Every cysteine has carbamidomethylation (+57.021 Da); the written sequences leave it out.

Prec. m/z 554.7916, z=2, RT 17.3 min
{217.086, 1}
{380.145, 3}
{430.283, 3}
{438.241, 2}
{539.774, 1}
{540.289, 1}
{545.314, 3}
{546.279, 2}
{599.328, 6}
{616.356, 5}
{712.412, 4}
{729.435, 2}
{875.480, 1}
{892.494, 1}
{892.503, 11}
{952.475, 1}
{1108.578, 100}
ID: SEYLADVRR (0.99)
Modified residues: none; Molecular formula: C47H77N15O16; Mass error: +1.2 ppm; Intensity explained: 97%; Bonds covered: 5 of 8; Organism: Brucella abortus; Observed mass: 1107.569 Da; Order not shown by the fragments: S1-E2, V7-R9
Marked peaks: y3 (430.28), y4 (545.31), y5 (616.36), y6 (729.44), y7 (892.50), b2 (217.09), b3 (380.15), y5-NH3 (599.33), y6-NH3 (712.41), y7-NH3 (875.48), y7-NH3^2+ (438.24), precursor-NH3^2+ (546.28), precursor (1108.58)

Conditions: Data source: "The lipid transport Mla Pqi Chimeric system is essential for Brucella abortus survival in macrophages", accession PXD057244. Organism(s): Brucella abortus. Sample conditions: material: cell lysate; extract: Strep-tag affinity pull-down of MpcA (MagStrep XT beads). Protein digestion was performed with trypsin. Measured on timsTOF Pro.